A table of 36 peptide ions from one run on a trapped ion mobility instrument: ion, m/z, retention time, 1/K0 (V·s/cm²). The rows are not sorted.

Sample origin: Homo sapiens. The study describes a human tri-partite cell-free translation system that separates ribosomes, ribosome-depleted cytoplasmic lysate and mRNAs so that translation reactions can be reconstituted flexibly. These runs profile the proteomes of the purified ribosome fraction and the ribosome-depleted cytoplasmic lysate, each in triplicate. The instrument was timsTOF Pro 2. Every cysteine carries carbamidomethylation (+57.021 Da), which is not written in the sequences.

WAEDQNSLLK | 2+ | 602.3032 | 50.3 min | 0.897
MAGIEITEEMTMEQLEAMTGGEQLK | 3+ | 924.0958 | 104.6 min | 1.097
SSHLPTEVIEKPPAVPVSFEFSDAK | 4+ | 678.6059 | 83.5 min | 0.979
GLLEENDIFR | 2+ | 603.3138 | 75.2 min | 0.909
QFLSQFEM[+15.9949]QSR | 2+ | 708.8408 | 58.8 min | 0.975
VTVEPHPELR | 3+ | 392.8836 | 32.2 min | 0.751
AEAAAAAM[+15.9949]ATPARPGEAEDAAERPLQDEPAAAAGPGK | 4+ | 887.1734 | 48.1 min | 1.071
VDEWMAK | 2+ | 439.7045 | 33.3 min | 0.766
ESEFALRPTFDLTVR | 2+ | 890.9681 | 82.6 min | 1.110
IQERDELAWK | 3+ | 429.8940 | 36.8 min | 0.687
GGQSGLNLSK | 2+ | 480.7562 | 22.2 min | 0.835
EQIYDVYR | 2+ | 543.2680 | 45.9 min | 0.885
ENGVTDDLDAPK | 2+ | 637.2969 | 35.9 min | 0.954
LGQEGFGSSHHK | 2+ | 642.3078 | 10.7 min | 0.955
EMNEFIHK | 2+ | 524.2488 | 29.2 min | 0.839
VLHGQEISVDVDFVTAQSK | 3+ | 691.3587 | 72.1 min | 0.976
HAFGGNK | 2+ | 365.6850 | 5.4 min | 0.704
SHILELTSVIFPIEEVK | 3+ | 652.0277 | 104.0 min | 0.813
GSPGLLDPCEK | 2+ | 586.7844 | 43.7 min | 0.898
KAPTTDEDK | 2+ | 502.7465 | 5.8 min | 0.803
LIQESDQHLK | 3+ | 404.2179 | 19.3 min | 0.721
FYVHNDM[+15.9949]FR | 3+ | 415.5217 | 37.1 min | 0.748
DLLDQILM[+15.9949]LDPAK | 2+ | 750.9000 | 105.5 min | 1.005
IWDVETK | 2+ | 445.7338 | 41.0 min | 0.807
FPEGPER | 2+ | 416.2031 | 24.6 min | 0.740
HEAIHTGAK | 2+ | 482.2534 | 7.4 min | 0.798
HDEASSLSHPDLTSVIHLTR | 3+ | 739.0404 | 68.6 min | 0.968
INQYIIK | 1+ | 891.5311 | 44.4 min | 1.152
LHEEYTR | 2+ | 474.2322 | 10.5 min | 0.805
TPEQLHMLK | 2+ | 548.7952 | 33.8 min | 0.892
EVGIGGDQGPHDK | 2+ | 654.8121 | 16.9 min | 0.913
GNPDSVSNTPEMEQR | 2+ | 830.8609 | 28.0 min | 0.989
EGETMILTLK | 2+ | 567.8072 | 69.2 min | 0.875
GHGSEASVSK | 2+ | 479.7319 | 5.7 min | 0.779
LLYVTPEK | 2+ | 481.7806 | 45.0 min | 0.817
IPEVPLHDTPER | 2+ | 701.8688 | 47.7 min | 0.986